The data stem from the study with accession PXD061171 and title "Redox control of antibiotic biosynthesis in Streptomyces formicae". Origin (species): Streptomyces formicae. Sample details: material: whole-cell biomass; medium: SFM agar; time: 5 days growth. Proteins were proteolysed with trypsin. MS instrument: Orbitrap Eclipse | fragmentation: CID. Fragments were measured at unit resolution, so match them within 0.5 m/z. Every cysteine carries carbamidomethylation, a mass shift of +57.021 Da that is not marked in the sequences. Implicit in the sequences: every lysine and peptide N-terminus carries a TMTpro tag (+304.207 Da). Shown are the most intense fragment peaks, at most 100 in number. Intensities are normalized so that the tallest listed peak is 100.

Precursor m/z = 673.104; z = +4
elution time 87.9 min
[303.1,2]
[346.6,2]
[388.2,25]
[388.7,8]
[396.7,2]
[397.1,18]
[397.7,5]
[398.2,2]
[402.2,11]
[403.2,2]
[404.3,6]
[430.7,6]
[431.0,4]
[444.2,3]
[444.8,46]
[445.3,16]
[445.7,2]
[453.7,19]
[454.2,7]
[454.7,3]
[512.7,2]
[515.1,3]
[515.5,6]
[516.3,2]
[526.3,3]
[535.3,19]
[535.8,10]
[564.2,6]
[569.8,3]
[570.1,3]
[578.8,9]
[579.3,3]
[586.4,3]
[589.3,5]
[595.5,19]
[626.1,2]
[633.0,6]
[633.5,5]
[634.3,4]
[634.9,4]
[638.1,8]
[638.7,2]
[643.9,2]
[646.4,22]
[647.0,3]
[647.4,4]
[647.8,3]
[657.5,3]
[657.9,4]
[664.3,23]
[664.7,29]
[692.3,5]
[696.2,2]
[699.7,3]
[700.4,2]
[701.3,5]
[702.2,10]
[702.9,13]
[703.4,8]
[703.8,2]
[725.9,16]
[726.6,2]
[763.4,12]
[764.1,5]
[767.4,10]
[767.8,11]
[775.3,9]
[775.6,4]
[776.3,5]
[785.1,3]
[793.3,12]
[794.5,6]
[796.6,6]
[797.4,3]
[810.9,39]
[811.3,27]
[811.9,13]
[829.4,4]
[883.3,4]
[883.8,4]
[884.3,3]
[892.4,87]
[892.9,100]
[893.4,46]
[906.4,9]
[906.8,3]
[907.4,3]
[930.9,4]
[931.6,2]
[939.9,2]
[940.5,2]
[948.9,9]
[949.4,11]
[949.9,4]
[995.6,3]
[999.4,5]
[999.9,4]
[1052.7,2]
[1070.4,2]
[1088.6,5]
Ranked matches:
1. VCQTLYSEIPHEVQDALVQR, 0.99
PTMs: only the fixed ones
Molecular formula: C111[13C]7H190N30[15N]2O37S
Backbone bonds with an ion: 13 of 19
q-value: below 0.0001
Organism: Streptomyces formicae
Order not shown by the fragments: P10-V13, A16-L17, V18-R20
Assignments:
* 402.2 = y3
* 403.2 = y3 iso1
* 404.3 = b1
* 564.2 = b2
* 586.4 = y5
* 595.5 = y15^3
* 646.4 = y11^2
* 664.3 = a3
* 692.3 = b3
* 701.3 = y6
* 702.9 = y12^2
* 767.8 = y13^2
* 775.3 = b4-H2O
* 793.3 = b4
* 794.5 = b4 iso1
* 810.9 = y14^2
* 829.4 = y7
* 892.9 = y15^2
* 906.4 = b5
* 949.4 = y16^2